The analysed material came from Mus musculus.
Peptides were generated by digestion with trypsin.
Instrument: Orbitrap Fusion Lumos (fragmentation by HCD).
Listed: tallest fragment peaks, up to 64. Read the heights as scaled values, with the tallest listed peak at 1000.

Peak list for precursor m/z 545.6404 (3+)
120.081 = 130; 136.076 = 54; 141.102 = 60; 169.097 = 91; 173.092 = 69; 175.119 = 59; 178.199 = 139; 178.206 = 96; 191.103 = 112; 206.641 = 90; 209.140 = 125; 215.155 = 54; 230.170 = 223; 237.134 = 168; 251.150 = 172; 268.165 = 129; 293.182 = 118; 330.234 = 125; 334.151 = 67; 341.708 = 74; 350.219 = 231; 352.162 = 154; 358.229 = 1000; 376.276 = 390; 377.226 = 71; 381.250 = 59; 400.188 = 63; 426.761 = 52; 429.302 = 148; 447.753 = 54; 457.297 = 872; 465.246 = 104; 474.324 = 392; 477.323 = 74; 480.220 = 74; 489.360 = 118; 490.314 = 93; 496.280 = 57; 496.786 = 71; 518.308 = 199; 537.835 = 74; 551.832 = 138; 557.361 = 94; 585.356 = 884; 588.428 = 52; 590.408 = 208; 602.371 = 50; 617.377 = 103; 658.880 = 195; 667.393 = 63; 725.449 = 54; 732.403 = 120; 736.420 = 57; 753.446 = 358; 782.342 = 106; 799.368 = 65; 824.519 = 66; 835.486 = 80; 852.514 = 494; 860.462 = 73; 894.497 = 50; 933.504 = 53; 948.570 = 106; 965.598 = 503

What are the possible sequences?
(+229.16)-QVQPAVLHVDQTA
Confidence: 99%

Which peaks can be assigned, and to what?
[(141.10, "internal PA-CO"), (169.10, "internal PA"), (173.09, "y2-H2O"), (191.10, "y2"), (209.14, "internal HV-CO"), (230.17, "whole tag"), (237.13, "internal HV"), (251.15, "internal LH"), (268.17, "internal PAV"), (330.23, "a1"), (350.22, "internal VLH"), (352.16, "internal HVD"), (358.23, "b1"), (381.25, "internal PAVL"), (429.30, "a2"), (457.30, "b2"), (465.25, "internal LHVD"), (480.22, "internal HVDQ"), (518.31, "internal PAVLH"), (551.83, "b8^2"), (557.36, "a3"), (585.36, "b3"), (617.38, "internal PAVLHV"), (658.88, "b10^2"), (725.45, "a5"), (736.42, "b5-NH3"), (753.45, "b5"), (824.52, "a6"), (835.49, "b6-NH3"), (852.51, "b6"), (948.57, "b7-NH3"), (965.60, "b7")]

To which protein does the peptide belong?
Caveolae-associated protein 2 (Cavin2, Q63918), residues 406 to 418.